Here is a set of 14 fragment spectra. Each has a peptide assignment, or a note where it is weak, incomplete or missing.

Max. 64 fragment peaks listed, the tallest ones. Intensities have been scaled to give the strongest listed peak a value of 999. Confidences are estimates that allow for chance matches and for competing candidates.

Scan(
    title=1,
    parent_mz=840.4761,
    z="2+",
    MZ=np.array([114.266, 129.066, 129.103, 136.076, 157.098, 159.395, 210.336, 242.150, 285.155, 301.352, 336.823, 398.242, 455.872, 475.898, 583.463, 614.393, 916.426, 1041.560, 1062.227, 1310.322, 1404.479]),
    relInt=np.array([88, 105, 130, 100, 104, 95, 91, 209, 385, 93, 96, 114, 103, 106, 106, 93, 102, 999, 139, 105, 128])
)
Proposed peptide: (carb)-LQIQLPDSVNQLLR
Match confidence: 40%
Explained peaks:
m/z 129.10: a1
m/z 157.10: b1
m/z 242.15: int(QI)
m/z 285.16: b2
m/z 398.24: b3
m/z 1041.56: y9

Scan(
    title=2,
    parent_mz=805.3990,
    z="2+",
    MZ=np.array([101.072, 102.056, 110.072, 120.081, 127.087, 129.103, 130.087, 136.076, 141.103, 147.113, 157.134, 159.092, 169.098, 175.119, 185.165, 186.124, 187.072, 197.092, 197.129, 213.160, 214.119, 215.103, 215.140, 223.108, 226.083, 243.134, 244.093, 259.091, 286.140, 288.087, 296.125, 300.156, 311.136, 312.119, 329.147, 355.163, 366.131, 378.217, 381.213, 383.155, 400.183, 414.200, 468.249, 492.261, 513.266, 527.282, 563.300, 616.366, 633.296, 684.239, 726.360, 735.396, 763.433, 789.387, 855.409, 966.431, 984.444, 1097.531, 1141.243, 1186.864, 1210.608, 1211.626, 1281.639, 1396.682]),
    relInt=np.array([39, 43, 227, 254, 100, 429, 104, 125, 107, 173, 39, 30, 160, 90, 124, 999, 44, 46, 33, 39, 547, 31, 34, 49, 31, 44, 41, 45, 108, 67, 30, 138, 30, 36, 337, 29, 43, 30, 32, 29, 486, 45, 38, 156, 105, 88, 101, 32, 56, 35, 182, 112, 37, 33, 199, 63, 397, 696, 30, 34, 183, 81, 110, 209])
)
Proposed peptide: NVDAILEEYANCKK
Match confidence: 99%
Explained peaks:
m/z 102.06: immonium E
m/z 129.10: y1-H2O
m/z 130.09: y1-NH3
m/z 136.08: immonium Y
m/z 147.11: y1
m/z 186.12: a2
m/z 187.07: int(DA)
m/z 197.09: b2-NH3
m/z 214.12: b2
m/z 215.10: int(VD)
m/z 215.14: int(LE-CO)
m/z 243.13: int(LE)
m/z 259.09: int(EE)
m/z 286.14: int(VDA)
m/z 300.16: int(DAI)
m/z 311.14: b3-H2O
m/z 312.12: b3-NH3
m/z 329.15: b3
m/z 378.22: y3
m/z 383.16: b4-NH3
m/z 400.18: b4
m/z 492.26: y4
m/z 513.27: b5
m/z 563.30: y5
m/z 726.36: y6
m/z 855.41: y7
m/z 966.43: y8-H2O
m/z 984.44: y8
m/z 1097.53: y9
m/z 1210.61: y10
m/z 1281.64: y11
m/z 1396.68: y12

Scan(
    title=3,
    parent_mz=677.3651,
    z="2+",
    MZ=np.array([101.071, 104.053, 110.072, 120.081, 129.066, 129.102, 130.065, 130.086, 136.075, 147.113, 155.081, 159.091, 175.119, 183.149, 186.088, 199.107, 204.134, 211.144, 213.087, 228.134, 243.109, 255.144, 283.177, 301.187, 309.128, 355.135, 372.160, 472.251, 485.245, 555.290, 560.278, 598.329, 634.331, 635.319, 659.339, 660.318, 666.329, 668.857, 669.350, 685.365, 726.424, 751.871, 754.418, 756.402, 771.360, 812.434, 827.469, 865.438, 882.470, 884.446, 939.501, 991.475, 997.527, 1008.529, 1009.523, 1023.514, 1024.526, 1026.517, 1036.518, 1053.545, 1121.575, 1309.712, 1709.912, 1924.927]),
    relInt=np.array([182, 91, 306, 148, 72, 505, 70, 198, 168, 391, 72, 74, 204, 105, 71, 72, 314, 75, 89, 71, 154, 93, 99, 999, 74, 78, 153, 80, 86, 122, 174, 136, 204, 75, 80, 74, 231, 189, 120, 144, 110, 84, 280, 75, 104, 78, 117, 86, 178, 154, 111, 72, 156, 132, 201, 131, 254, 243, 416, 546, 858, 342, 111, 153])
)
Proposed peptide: (carb)-RGDIIGVQGNPGK
Match confidence: 75%
Explained peaks:
m/z 101.07: immonium Q
m/z 129.10: y1-H2O
m/z 130.09: y1-NH3
m/z 147.11: y1
m/z 204.13: y2
m/z 283.18: y3-H2O
m/z 301.19: y3
m/z 355.14: b3-NH3
m/z 372.16: b3
m/z 472.25: y5
m/z 485.25: b4
m/z 598.33: b5
m/z 668.86: parent-NH3^2
m/z 726.42: a7
m/z 754.42: b7
m/z 756.40: y8
m/z 882.47: b8
m/z 939.50: b9
m/z 1036.52: b10-NH3
m/z 1053.55: b10

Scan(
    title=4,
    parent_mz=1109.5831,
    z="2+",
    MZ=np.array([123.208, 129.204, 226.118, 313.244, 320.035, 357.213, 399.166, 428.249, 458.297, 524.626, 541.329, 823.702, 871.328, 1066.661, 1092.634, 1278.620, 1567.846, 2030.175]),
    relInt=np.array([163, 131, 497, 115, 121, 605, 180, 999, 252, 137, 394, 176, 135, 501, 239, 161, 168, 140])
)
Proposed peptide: (carb)-SILALVDGQPWDMYKPLTK
Match confidence: 40%
Explained peaks:
m/z 226.12: b2-H2O
m/z 357.21: b3
m/z 399.17: int(PWD)
m/z 428.25: b4
m/z 458.30: y4
m/z 541.33: b5

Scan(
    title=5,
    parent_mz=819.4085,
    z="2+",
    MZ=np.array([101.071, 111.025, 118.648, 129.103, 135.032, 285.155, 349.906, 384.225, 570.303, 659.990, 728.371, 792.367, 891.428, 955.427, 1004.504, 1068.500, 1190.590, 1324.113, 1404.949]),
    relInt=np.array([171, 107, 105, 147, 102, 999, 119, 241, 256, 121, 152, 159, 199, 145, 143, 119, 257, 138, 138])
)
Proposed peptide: (carb)-IQVWLYEQVNM(ox)R
Match confidence: 40%
Explained peaks:
m/z 101.07: immonium Q
m/z 129.10: a1
m/z 285.16: b2
m/z 384.23: b3
m/z 570.30: b4
m/z 728.37: y6-CH4SO
m/z 792.37: y6
m/z 891.43: y7-CH4SO
m/z 955.43: y7
m/z 1068.50: y8
m/z 1190.59: y9-CH4SO

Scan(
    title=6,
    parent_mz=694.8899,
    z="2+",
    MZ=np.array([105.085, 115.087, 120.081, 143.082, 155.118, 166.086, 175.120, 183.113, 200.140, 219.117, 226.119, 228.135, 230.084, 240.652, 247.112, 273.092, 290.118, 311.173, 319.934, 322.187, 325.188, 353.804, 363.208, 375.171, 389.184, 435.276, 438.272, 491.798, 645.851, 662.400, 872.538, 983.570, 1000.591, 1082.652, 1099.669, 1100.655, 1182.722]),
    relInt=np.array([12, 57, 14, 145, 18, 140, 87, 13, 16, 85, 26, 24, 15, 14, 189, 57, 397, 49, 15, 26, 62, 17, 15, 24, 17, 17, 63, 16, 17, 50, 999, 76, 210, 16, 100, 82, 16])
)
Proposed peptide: (carb)-VM(ox)VQPINLIFR
Match confidence: 80%
Explained peaks:
m/z 115.09: a1
m/z 120.08: immonium F
m/z 143.08: b1
m/z 175.12: y1
m/z 200.14: int(VQ-CO)
m/z 219.12: int(M(ox)V-CO)
m/z 226.12: b2-CH4SO
m/z 228.14: int(VQ)
m/z 247.11: int(M(ox)V)
m/z 290.12: b2
m/z 322.19: y2
m/z 325.19: b3-CH4SO
m/z 375.17: int(M(ox)VQ)
m/z 389.18: b3
m/z 435.28: y3
m/z 438.27: int(VQPI)
m/z 662.40: y5
m/z 872.54: y7
m/z 983.57: y8-NH3
m/z 1000.59: y8
m/z 1082.65: y9-NH3
m/z 1099.67: y9

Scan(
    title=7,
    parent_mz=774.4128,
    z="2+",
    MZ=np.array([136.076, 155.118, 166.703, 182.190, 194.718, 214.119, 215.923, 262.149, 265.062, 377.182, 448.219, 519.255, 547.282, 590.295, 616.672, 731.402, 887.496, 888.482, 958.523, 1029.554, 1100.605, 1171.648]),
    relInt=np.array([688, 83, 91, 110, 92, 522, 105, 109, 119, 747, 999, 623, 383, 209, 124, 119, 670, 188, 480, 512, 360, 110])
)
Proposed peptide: (carb)-GLYAAAAGVLAGVESR
Match confidence: 90%
Explained peaks:
m/z 136.08: immonium Y
m/z 214.12: b2
m/z 262.15: y2
m/z 377.18: b3
m/z 448.22: b4
m/z 519.26: b5
m/z 547.28: y5
m/z 590.30: b6
m/z 731.40: y7
m/z 887.50: y9
m/z 958.52: y10
m/z 1029.55: y11
m/z 1100.61: y12
m/z 1171.65: y13

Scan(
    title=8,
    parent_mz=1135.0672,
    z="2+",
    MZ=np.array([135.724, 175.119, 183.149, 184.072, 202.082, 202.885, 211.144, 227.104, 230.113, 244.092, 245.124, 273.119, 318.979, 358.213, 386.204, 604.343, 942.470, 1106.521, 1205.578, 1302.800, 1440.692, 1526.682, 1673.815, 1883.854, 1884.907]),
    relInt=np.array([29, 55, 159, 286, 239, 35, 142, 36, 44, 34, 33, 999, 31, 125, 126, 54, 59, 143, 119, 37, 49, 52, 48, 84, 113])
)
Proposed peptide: (carb)-SAALPIFSSFVSNWDEATKR
Match confidence: 40%
Explained peaks:
m/z 175.12: y1
m/z 183.15: int(LP-CO)
m/z 184.07: b2-H2O
m/z 202.08: b2
m/z 211.14: int(LP)
m/z 245.12: a3
m/z 273.12: b3
m/z 358.21: int(PIF)
m/z 386.20: b4
m/z 604.34: y5
m/z 942.47: y16^2
m/z 1106.52: y9
m/z 1205.58: y10
m/z 1673.82: y14

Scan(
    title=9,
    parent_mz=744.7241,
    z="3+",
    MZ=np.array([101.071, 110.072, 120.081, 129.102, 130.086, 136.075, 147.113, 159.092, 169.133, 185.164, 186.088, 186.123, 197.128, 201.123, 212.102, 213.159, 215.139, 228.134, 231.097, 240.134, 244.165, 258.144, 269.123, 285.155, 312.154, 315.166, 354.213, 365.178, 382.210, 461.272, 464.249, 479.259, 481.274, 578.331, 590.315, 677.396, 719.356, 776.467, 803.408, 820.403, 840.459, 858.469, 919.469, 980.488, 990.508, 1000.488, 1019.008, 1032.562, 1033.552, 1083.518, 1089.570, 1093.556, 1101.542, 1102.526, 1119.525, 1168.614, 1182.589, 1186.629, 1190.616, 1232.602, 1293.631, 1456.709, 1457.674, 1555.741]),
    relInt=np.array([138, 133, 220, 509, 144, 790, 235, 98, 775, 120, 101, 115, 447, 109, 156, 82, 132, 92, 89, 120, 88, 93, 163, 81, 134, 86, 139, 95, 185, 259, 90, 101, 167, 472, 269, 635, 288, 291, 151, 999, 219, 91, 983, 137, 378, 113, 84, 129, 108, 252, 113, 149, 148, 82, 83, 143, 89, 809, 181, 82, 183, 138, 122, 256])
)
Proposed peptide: VPPNGLVVYCGTIVTEEGKEK
Match confidence: 99%
Explained peaks:
m/z 129.10: y1-H2O
m/z 130.09: y1-NH3
m/z 136.08: immonium Y
m/z 147.11: y1
m/z 169.13: a2
m/z 185.16: int(LV-CO)
m/z 186.12: int(GK)
m/z 197.13: b2
m/z 201.12: int(VT)
m/z 212.10: int(PN)
m/z 213.16: int(LV)
m/z 215.14: int(TI)
m/z 231.10: int(TE)
m/z 258.14: y2-H2O
m/z 269.12: int(PNG)
m/z 285.16: int(NGL)
m/z 315.17: int(EGK)
m/z 382.21: int(PNGL)
m/z 461.27: y4
m/z 479.26: int(PPNGL)
m/z 481.27: int(PNGLV)
m/z 578.33: b6
m/z 590.32: y5
m/z 677.40: b7
m/z 719.36: y6
m/z 776.47: b8
m/z 820.40: y7
m/z 919.47: y8
m/z 1032.56: y9
m/z 1182.59: b12-H2O
m/z 1190.62: y11
m/z 1293.63: y12
m/z 1456.71: y13

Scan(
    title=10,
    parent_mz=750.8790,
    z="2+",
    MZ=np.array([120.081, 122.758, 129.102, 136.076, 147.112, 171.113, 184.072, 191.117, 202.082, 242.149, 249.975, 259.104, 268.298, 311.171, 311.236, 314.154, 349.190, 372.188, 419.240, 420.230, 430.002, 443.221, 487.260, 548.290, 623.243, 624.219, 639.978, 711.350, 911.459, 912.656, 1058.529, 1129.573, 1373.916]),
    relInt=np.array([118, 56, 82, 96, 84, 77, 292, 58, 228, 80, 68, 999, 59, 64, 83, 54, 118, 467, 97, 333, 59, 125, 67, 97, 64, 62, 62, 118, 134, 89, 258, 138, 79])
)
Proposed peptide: (carb)-SAGLAFSLYQAMAK
Match confidence: 90%
Explained peaks:
m/z 120.08: immonium F
m/z 129.10: y1-H2O
m/z 136.08: immonium Y
m/z 147.11: y1
m/z 171.11: int(GL)
m/z 184.07: b2-H2O
m/z 202.08: b2
m/z 242.15: int(AGL)
m/z 259.10: b3
m/z 349.19: y3
m/z 372.19: b4
m/z 420.23: y4
m/z 443.22: b5
m/z 548.29: y5
m/z 711.35: y6
m/z 911.46: y8
m/z 1058.53: y9
m/z 1129.57: y10

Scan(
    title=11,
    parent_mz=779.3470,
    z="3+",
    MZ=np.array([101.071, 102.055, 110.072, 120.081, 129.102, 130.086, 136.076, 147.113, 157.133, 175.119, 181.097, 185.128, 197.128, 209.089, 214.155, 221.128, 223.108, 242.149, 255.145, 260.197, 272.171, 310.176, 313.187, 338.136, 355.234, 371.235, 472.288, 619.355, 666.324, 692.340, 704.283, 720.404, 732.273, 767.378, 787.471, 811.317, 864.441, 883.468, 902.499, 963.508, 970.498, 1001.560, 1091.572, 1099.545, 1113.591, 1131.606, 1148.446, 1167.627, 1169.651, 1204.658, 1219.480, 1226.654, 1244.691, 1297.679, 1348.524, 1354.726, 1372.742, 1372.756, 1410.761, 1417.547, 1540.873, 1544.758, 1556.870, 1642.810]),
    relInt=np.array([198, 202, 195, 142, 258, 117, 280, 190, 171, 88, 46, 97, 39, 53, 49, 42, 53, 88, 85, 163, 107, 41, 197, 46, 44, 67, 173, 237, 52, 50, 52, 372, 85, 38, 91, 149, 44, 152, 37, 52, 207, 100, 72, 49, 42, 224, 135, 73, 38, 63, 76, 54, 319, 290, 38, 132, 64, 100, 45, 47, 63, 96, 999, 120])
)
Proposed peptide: EPEPC(cam)HPGFDAESYTFTVPR
Match confidence: 90%
Explained peaks:
m/z 102.06: a1
m/z 110.07: immonium H
m/z 120.08: immonium F
m/z 136.08: immonium Y
m/z 175.12: y1
m/z 209.09: b2-H2O
m/z 255.15: y2-NH3
m/z 272.17: y2
m/z 338.14: b3-H2O
m/z 472.29: y4
m/z 619.36: y5
m/z 720.40: y6
m/z 732.27: b6-H2O
m/z 883.47: y7
m/z 970.50: y8
m/z 1099.55: y9
m/z 1148.45: b10-H2O
m/z 1219.48: b11-H2O
m/z 1348.52: b12-H2O

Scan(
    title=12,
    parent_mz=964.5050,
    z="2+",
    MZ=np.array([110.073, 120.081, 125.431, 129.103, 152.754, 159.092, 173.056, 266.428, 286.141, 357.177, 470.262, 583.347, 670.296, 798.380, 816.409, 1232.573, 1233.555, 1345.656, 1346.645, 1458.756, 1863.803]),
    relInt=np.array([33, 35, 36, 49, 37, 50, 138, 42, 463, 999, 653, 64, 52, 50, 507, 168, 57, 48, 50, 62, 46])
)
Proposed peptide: (carb)-ELAILLGMLDPAEKDEK
Match confidence: 40%
Explained peaks:
m/z 129.10: y1-H2O
m/z 173.06: b1
m/z 286.14: b2
m/z 357.18: b3
m/z 470.26: b4
m/z 583.35: b5
m/z 816.41: y7
m/z 1458.76: y13

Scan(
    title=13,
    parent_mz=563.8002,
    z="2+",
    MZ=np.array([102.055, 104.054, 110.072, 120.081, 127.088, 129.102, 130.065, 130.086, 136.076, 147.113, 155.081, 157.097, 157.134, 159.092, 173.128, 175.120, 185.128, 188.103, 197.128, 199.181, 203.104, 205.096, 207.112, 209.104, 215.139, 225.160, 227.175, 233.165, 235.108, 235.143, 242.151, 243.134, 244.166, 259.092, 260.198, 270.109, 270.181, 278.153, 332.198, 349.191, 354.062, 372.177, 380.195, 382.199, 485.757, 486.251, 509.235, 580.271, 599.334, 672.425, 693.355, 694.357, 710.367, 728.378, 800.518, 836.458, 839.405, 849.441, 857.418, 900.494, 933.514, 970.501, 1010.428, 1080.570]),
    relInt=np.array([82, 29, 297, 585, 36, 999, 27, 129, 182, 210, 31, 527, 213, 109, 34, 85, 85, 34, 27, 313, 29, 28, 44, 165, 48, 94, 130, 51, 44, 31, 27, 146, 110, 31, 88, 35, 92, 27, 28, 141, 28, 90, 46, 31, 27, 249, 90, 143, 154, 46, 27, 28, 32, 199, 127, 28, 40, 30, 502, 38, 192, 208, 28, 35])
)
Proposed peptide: (carb)-LLEEIHAMK
Match confidence: 85%
Explained peaks:
m/z 102.06: immonium E
m/z 104.05: immonium M
m/z 110.07: immonium H
m/z 129.10: a1
m/z 130.09: y1-NH3
m/z 147.11: y1
m/z 157.10: b1
m/z 209.10: int(HA)
m/z 215.14: int(LE-CO)
m/z 243.13: int(LE)
m/z 259.09: int(EE)
m/z 270.18: b2
m/z 278.15: y2
m/z 349.19: y3
m/z 372.18: int(LEE)
m/z 380.20: int(EIH)
m/z 485.76: y8^2
m/z 486.25: y4
m/z 509.24: int(EEIH)
m/z 599.33: y5
m/z 710.37: y6-H2O
m/z 728.38: y6
m/z 839.41: y7-H2O
m/z 849.44: b7
m/z 857.42: y7
m/z 970.50: y8

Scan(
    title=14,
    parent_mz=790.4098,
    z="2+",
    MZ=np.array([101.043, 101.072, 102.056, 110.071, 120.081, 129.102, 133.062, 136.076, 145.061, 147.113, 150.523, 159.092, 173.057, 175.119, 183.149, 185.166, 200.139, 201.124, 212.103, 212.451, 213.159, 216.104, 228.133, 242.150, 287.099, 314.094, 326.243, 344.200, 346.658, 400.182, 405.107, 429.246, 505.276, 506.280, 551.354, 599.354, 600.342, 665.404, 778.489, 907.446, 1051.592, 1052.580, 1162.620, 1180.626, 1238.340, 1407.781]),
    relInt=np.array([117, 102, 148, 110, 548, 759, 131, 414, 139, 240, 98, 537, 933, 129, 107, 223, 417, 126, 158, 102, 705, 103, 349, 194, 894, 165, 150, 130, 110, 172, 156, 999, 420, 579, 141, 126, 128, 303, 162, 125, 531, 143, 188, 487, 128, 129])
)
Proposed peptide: (carb)-ENLESWLNYLKK
Match confidence: 90%
Explained peaks:
m/z 102.06: immonium E
m/z 129.10: y1-H2O
m/z 136.08: immonium Y
m/z 145.06: a1
m/z 147.11: y1
m/z 159.09: immonium W
m/z 173.06: b1
m/z 287.10: b2
m/z 400.18: b3
m/z 551.35: y4
m/z 665.40: y5
m/z 778.49: y6
m/z 1051.59: y8
m/z 1162.62: y9-H2O
m/z 1180.63: y9
m/z 1407.78: y11

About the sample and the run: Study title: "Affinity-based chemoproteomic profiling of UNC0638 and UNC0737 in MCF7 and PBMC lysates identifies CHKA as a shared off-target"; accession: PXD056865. The analysed material came from Homo sapiens. Proteolysis: trypsin. Mass spectrometer: Q Exactive. Charge deconvolution was applied to those fragments whose charge was readable.